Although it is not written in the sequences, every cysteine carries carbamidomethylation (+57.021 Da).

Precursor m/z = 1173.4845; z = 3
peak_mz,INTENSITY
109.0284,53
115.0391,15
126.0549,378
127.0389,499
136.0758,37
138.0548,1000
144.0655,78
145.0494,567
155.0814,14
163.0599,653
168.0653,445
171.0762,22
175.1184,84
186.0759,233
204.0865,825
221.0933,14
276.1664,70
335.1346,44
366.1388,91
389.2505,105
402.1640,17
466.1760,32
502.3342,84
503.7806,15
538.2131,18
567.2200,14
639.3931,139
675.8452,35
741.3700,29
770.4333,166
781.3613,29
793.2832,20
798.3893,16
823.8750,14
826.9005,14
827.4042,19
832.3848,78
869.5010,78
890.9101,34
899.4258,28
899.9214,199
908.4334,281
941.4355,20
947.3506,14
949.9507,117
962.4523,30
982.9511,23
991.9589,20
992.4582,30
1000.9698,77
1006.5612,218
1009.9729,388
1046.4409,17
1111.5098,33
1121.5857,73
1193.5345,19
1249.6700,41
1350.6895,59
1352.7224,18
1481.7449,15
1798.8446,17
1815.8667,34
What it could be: {"YGN[Glycan:HexNAc2Hex8]MTQDHVMHLLTR": "90%"}
Modifications: an N-glycan of composition HexNAc2Hex8 on N3
Elemental formula: C141H228N26O73S2
Calculated monoisotopic mass: 3517.4369 Da
Precursor error: -1.5 ppm
Matched intensity: 61%
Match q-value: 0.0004
Protein match: H-2 class II histocompatibility antigen gamma chain (Cd74, P04441)
Protein positions: 117-131
Taxon: Mus musculus
Neutral mass: 3517.432 Da
Peak assignments: 175.1184 = y1 | 276.1664 = y2 | 389.2505 = y3 | 502.3342 = y4 | 639.3931 = y5 | 770.4333 = y6 | 869.5010 = y7 | 1006.5612 = y8 | 503.7806 = y8++ | 1121.5857 = y9 | 1350.6895 = y11 | 675.8452 = y11++ | 1481.7449 = y12 | 741.3700 = y12++ | 798.3893 = y13++ | 826.9005 = y14++ | 221.0933 = b2 | 335.1346 = b3 | 466.1760 = b4 | 567.2200 = b5 | 1046.4409 = b9 | 793.2832 = b7-NH3 | 138.0548 = oxonium HexNAc fragment | 144.0655 = oxonium HexNAc fragment | 168.0653 = oxonium HexNAc-2H2O | 186.0759 = oxonium HexNAc-H2O | 204.0865 = oxonium HexNAc | 366.1388 = oxonium HexHexNAc | 908.4334 = Y0++ | 1009.9729 = Y1++ | 1111.5098 = Y2++ | 1815.8667 = Y0 | 136.0758 = imm Y | 827.4042 = y14++ isotope

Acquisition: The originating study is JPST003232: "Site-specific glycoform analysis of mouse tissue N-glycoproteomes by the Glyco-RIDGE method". Species of origin: Mus musculus. Experimental condition: material: spleen. Peptides were produced with trypsin as the protease. Acquisition instrument: LTQ Orbitrap Velos.